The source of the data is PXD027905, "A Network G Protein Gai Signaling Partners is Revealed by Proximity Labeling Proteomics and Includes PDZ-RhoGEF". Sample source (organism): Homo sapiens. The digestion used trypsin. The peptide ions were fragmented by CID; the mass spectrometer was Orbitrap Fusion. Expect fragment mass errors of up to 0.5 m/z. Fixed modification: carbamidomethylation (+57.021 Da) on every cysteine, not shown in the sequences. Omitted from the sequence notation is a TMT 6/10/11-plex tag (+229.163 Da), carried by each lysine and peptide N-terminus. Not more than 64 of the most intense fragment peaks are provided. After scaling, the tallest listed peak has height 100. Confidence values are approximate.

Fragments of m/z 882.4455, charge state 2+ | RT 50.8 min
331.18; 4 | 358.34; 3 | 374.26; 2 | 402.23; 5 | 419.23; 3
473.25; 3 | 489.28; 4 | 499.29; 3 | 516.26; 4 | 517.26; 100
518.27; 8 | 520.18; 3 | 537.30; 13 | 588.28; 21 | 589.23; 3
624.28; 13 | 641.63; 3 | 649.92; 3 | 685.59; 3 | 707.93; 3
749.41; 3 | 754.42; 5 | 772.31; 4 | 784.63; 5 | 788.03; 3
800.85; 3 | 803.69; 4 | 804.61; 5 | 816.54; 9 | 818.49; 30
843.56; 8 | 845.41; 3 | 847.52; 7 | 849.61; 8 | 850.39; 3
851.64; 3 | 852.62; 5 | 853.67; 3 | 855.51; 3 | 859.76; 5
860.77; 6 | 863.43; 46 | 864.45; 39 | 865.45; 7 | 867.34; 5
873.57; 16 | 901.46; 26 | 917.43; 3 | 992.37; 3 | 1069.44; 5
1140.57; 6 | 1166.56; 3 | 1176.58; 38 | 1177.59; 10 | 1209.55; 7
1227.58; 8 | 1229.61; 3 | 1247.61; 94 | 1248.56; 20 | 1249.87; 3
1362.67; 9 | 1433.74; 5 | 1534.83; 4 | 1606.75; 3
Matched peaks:
517.26 b3
1247.61 y12
863.43 y8
1176.58 y11
901.46 b7
588.28 b4
1248.56 y12 M+1
873.57 prec-H2O 2+
624.28 y5
537.30 y4
1177.59 y11 M+1
1362.67 y13
1227.58 b11
518.27 b3 M+1
1209.55 b11-H2O
1140.57 b10
402.23 b2
754.42 b6-H2O
1069.44 b9
489.28 a3
772.31 b6
331.18 b1
749.41 y7-NH3
845.41 y8-H2O
589.23 b4 M+1
520.18 y4-NH3
1229.61 y12-H2O
499.29 b3-H2O
374.26 a2
Plausible peptides:
- TADAPSEPAASPHQR: secure
Formula: C71[13C]4H119N22[15N]O26 | Calculated mass: 1762.8801 Da | Precursor error: -2.1 ppm | Explained intensity: 70% | Bond coverage: 9 of 14 | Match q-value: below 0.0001 | Measured neutral mass: 1762.876 Da